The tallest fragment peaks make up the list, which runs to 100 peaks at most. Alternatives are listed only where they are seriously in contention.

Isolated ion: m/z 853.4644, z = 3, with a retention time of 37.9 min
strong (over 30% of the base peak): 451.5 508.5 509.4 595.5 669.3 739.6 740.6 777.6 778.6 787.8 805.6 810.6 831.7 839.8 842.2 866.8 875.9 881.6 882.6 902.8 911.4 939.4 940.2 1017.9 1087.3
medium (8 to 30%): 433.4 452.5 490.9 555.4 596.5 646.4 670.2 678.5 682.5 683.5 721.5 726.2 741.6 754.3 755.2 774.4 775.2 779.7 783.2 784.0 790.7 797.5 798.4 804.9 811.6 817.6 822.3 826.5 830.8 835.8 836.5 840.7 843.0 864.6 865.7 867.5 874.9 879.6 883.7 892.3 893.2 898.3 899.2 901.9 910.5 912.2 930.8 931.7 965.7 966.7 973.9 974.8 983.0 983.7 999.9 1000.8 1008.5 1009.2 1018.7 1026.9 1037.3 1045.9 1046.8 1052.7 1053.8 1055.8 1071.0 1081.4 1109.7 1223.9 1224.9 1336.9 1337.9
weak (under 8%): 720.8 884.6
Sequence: (+304.21)-QSSAVSTSGNLNGGIAAGSSGK(+304.21)
Confidence: 0.99
Mods: a TMTpro tag on the N-terminus and a TMTpro tag on K22
Calculated mass: 2557.3593 Da
Matched intensity: 39%
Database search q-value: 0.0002
From protein: Set1/Ash2 histone methyltransferase complex subunit ASH2 (ASH2L, Q9UBL3)
Position in protein: 273-294
Species: Homo sapiens
Peaks accounted for: y1 (451.5), y2 (508.5), y3 (595.5), y4 (682.5), y5 (739.6), y6 (810.6), y7 (881.6), y14(2+) (754.3), b1 (433.4), b4 (678.5), b5 (777.6), b6 (864.6), b7 (965.7), b8 (1052.7), b9 (1109.7), b11 (1336.9), b11(2+) (669.3), b12(2+) (726.2), b14(2+) (783.2), b15(2+) (839.8), b18(2+) (939.4), y5-H2O (721.5), y1 iso1 (452.5), y2 iso1 (509.4), y3 iso1 (596.5), y4 iso1 (683.5), y5 iso1 (740.6), b5 iso1 (778.6), b7 iso1 (966.7), b11 iso1 (1337.9)

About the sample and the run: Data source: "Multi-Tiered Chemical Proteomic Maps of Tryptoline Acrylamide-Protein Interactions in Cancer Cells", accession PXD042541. Species of origin: Homo sapiens. Experimental condition: strain: Ramos; material: cells. The enzyme used for digestion was trypsin. Fragmentation type: CID. The fragment scans are low resolution (about ±0.5 m/z).